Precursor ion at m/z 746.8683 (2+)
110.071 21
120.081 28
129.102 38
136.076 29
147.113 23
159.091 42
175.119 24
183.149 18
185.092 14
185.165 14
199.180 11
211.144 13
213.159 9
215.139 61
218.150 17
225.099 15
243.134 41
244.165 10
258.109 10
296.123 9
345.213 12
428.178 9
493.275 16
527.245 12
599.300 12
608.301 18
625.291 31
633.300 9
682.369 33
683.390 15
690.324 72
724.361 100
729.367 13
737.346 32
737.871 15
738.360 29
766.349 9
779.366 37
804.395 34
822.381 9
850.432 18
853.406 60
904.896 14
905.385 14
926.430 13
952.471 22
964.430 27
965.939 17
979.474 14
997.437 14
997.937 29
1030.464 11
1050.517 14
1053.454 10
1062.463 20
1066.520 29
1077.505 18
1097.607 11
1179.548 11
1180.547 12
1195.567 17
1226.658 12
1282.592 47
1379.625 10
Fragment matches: F immonium = 120.081, y1 = 175.119, a2 = 183.149, b2 = 211.144, internal-PSEN = 428.178, internal-PSENV = 527.245, y5 = 625.291, y12 2+ = 690.324, y6 = 724.361, parent-H2O 2+ = 737.871, parent-NH3 2+ = 738.360, b8-H2O = 850.432, y7 = 853.406, y8 = 952.471, y9 = 1066.520, y10 = 1195.567, y11 = 1282.592, y12 = 1379.625
Sequences that fit:
1. LPSENVEVSFTDR (0.99)
PTMs: none | Elemental formula: C64H101N17O24 | Measured neutral mass: 1491.722 Da | Order taken from the database: S9-D12
Further peaks fit a co-eluting peptide: IEWM[+15.9949]ESHQEAELEDFQAK [z=3] - y1 = 147.113, y2 = 218.150, b2 = 243.134, y4 = 493.275, y5 = 608.301, y6 = 737.346, y8 = 979.474, y10 = 1179.548

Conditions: The sample is from Scophthalmus maximus. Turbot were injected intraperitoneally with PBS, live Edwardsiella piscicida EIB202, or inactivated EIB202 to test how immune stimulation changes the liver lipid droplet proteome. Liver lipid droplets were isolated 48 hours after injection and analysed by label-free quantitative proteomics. Sample conditions: material: liver lipid droplets; time: 48 hours post-injection; treatment: PBS injection (control). Protease: trypsin. Fragmentation: HCD; instrument: Q Exactive HF.